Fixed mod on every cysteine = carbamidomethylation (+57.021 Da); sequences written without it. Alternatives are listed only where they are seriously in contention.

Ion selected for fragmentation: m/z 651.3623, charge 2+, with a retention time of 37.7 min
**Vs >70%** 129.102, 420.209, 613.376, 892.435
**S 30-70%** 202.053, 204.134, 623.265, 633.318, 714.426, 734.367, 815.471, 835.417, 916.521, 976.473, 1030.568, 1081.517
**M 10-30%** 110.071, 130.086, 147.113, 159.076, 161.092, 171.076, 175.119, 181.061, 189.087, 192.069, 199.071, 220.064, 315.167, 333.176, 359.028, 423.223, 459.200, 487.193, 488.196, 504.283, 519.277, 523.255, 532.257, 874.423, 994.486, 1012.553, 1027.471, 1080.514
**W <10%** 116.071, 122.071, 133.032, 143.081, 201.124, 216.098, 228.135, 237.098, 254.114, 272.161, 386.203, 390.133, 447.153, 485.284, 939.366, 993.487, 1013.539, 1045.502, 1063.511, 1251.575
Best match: TGLNTTTPVNRK
Conf.: secure
PTMs: none
Calculated mass: 1300.7099 Da
Precursor error: +0.1 ppm
Matched intensity: 30%
Backbone bonds with an ion: 7 of 11
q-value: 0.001
Order taken from the database: T1-G2, P8-R11
Identified fragments: y1-H2O at 129.102, y1-NH3 at 130.086, y1 at 147.113, b2 at 159.076, b3 at 272.161, b4 at 386.203, y5 at 613.376, y6 at 714.426, y7 at 815.471, y8 at 916.521, y9-H2O at 1012.553, y9-NH3 at 1013.539, y9 at 1030.568

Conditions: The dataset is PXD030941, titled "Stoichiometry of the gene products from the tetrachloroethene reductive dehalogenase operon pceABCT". For digestion, trypsin was used. These spectra were measured on Orbitrap Exploris 480.